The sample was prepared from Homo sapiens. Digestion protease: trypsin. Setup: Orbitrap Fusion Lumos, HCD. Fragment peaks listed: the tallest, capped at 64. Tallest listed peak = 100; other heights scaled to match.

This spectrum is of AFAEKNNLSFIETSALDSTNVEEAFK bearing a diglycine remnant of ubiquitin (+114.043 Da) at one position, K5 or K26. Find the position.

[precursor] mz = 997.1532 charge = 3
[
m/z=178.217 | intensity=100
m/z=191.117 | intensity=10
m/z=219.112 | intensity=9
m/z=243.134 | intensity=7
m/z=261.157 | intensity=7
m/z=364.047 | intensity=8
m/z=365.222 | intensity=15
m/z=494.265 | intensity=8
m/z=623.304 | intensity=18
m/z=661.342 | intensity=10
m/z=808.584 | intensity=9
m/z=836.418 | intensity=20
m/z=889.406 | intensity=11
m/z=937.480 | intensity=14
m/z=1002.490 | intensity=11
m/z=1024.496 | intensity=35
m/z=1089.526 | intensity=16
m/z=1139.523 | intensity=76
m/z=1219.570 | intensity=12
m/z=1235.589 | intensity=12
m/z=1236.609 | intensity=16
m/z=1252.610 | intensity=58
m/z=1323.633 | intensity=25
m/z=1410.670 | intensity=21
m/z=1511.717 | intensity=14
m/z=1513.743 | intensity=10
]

Modification at K5 explains y9 at 1024.496, y10 at 1139.523 and y11 at 1252.610; modification at K26 does not. The modification is assigned to K5: AFAEK(+114.04)NNLSFIETSALDSTNVEEAFK.

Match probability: 0.99
Marked peaks: 365.222 y3, 494.265 y4, 623.304 y5, 836.418 y7, 937.480 y8, 1024.496 y9, 1139.523 y10, 1252.610 y11, 1323.633 y12, 1410.670 y13, 1511.717 y14, 219.112 b2, 661.342 b5, 889.406 b7, 1002.490 b8, 1089.526 b9, 1236.609 b10, 1235.589 y11-NH3, 1219.570 b10-NH3, 191.117 a2, 243.134 internal-IE